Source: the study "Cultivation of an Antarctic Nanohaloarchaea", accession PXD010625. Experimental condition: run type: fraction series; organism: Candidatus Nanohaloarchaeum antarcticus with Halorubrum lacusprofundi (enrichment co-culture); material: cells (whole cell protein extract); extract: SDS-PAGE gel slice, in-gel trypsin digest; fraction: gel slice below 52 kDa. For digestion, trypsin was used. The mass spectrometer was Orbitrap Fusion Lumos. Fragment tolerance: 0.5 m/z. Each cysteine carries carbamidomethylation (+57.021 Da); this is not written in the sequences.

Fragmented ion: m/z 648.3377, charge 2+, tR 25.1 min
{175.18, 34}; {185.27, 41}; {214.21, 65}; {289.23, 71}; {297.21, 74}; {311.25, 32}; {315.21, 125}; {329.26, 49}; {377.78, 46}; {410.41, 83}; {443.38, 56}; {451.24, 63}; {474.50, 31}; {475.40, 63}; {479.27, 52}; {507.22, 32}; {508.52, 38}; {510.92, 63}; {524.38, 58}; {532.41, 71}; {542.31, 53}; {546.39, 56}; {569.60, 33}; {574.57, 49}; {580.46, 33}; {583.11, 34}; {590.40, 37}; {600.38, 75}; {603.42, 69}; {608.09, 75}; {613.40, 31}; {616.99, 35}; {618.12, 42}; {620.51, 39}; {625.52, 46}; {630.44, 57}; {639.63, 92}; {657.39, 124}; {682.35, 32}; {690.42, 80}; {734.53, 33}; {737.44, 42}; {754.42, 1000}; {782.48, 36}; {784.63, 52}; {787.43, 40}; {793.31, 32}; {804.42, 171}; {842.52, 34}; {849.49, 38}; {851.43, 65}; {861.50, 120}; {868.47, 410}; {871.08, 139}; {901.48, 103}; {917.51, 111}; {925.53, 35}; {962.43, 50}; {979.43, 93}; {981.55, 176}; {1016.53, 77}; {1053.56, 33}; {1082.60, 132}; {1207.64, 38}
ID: VNTLNPGPVDNR
Confidence: 99%
PTMs: none
Elemental formula: C54H90N18O19
Calculated mass: 1294.6630 Da
Error: -1.6 ppm
Matched intensity: 52%
Bonds covered: 8 of 11
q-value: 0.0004
Precursor neutral mass: 1294.661 Da
Order not fixed by the main ion series: V1-N2, P8-D10
Fragment matches:
{175.18, 34} y1; {185.27, 41} ?; {214.21, 65} b2; {289.23, 71} y2; {297.21, 74} b3-H2O; {311.25, 32} ?; {315.21, 125} b3; {329.26, 49} y6++; {377.78, 46} y7++; {410.41, 83} b4-H2O; {443.38, 56} ?; {451.24, 63} ?; {474.50, 31} ?; {475.40, 63} ?; {479.27, 52} ?; {507.22, 32} ?; {508.52, 38} ?; {510.92, 63} ?; {524.38, 58} b5-H2O; {532.41, 71} ?; {542.31, 53} b5; {546.39, 56} ?; {569.60, 33} ?; {574.57, 49} ?; {580.46, 33} ?; {583.11, 34} ?; {590.40, 37} ?; {600.38, 75} y5; {603.42, 69} ?; {608.09, 75} ?; {613.40, 31} ?; {616.99, 35} ?; {618.12, 42} ?; {620.51, 39} ?; {625.52, 46} ?; {630.44, 57} ?; {639.63, 92} precursor-H2O++; {657.39, 124} y6; {682.35, 32} ?; {690.42, 80} ?; {734.53, 33} ?; {737.44, 42} y7-NH3; {754.42, 1000} y7; {782.48, 36} ?; {784.63, 52} ?; {787.43, 40} ?; {793.31, 32} ?; {804.42, 171} ?; {842.52, 34} ?; {849.49, 38} ?; {851.43, 65} y8-NH3; {861.50, 120} ?; {868.47, 410} y8; {871.08, 139} ?; {901.48, 103} ?; {917.51, 111} ?; {925.53, 35} ?; {962.43, 50} ?; {979.43, 93} ?; {981.55, 176} y9; {1016.53, 77} ?; {1053.56, 33} ?; {1082.60, 132} y10; {1207.64, 38} ?